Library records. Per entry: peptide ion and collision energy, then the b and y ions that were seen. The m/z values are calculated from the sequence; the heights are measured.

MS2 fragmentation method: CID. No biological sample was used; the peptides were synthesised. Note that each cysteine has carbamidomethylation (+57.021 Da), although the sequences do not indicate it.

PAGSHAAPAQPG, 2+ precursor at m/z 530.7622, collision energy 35
173.09 250 y2
296.65 20 b7^2
444.72 210 b10^2
469.24 140 y5
482.24 30 y11^2
493.25 50 b11^2
521.25 150 b6
592.28 180 b7
760.37 20 b9
888.43 999 b10

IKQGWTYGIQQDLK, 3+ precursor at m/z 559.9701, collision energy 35
185.63 50 b3^2
242.19 170 b2
252.14 20 y4^2
260.20 370 y2
307.18 80 b5^2
316.17 180 y5^2
357.70 60 b6^2
370.24 60 b3
372.72 160 y6^2
375.22 100 y3
401.23 260 y7^2
427.27 60 b4
439.23 160 b7^2
467.74 140 b8^2
482.76 509 y8^2
503.28 460 y4
524.28 360 b9^2
533.28 360 y9^2
588.31 120 b10^2
613.35 320 b5
626.32 120 y10^2
631.34 999 y5
652.34 110 b11^2
654.83 70 y11^2
709.86 989 b12^2
714.39 340 b6
718.86 450 y12^2
744.43 210 y6
766.40 260 b13^2
782.91 100 y13^2
801.45 839 y7
877.46 200 b7
934.48 160 b8
964.51 150 y8
1047.56 110 b9
1065.56 20 y9

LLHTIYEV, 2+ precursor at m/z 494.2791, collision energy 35
227.18 40 b2
233.14 10 b4^2
247.13 60 y2
364.23 30 b3
371.22 40 b6^2
381.20 20 y6^2
410.19 100 y3
435.74 999 b7^2
437.74 170 y7^2
465.28 40 b4
578.37 130 b5
624.32 10 y5
741.43 320 b6
761.38 20 y6
870.47 759 b7
874.47 80 y7

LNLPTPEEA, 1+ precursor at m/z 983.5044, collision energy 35
341.22 20 b3
445.19 430 y4
539.32 130 b5
546.24 10 y5
643.29 999 y6
756.38 350 y7
765.41 150 b7
870.42 20 y8
894.46 400 b8

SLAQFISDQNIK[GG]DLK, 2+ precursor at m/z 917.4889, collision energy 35
260.20 20 y2
272.16 10 b3
375.22 90 y3
400.22 40 b4
547.29 120 b5
587.81 10 y9^2
617.36 260 y4
644.35 20 y10^2
660.37 100 b6
717.88 30 y11^2
730.45 100 y5
747.40 40 b7
781.91 70 y12^2
787.89 40 b13^2
817.43 150 y13^2
844.49 190 y6
862.43 60 b8
873.97 10 y14^2
972.55 190 y7
990.49 30 b9
1087.57 230 y8
1104.53 30 b10
1174.61 999 y9
1217.62 110 b11
1287.69 400 y10
1434.76 220 y11
1459.75 90 b12
1562.82 10 y12
1574.78 100 b13
1687.86 40 b14

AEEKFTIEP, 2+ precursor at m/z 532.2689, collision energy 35
201.09 60 b2
229.62 10 b4^2
245.11 140 y2
330.13 40 b3
353.67 20 b6^2
410.22 70 b7^2
432.23 30 y7^2
458.22 120 b4
459.24 20 y4
474.74 270 b8^2
496.75 70 y8^2
605.29 20 b5
606.31 60 y5
706.34 40 b6
734.41 20 y6
819.42 320 b7
863.45 140 y7
948.47 999 b8

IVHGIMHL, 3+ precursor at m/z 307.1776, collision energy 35
132.10 30 y1
260.67 10 b5^2
269.16 10 y2
285.66 10 y5^2
350.22 20 b3
354.19 90 y6^2
394.72 210 b7^2
400.20 60 y3
403.72 999 y7^2
570.31 20 y5

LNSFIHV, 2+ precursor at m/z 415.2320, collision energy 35
228.13 500 b2
255.15 79 y2
315.17 79 b3
356.69 105 b6^2
368.23 210 y3
515.30 131 y4
602.33 999 y5
712.38 26 b6
716.37 158 y6

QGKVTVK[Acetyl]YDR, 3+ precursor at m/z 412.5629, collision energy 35
175.12 70 y1
227.11 80 y3^2
290.15 210 y2
307.19 30 b6^2
312.16 599 y4^2
361.70 180 y5^2
392.24 180 b7^2
453.21 999 y3
473.77 20 b8^2
514.30 30 b5
525.80 30 y8^2
531.28 50 b9^2
554.31 130 y9^2
613.37 320 b6
623.31 400 y4
722.38 20 y5

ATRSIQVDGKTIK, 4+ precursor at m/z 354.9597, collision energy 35
147.11 40 y1
173.09 50 b2
182.79 10 y5^3
221.13 20 y6^3
254.16 10 y7^3
260.20 20 y2
265.16 100 b5^2
273.68 420 y5^2
296.84 60 y8^3
329.19 120 b3
331.20 160 y6^2
334.54 50 y9^3
361.24 30 y3
378.72 30 b7^2
380.73 310 y7^2
416.23 579 b4
424.24 60 b12^3
436.24 699 b8^2
444.76 430 y8^2
449.26 999 y12^3
464.75 20 b9^2
501.30 10 y9^2
529.31 60 b5
546.36 30 y5
657.37 30 b6
661.39 80 y6

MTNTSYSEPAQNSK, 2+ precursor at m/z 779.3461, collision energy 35
234.14 10 y2
347.14 20 b3
348.19 80 y3
430.71 20 y8^2
448.19 70 b4
476.25 40 y4
535.22 50 b5
547.28 30 y5
644.34 999 y6
663.30 110 y12^2
698.28 80 b6
713.83 50 y13^2
860.41 460 y8
914.36 140 b8
1023.47 320 y9
1082.45 20 b10
1110.51 180 y10
1210.50 40 b11
1211.55 100 y11
1324.55 20 b12
1325.60 40 y12
1411.58 10 b13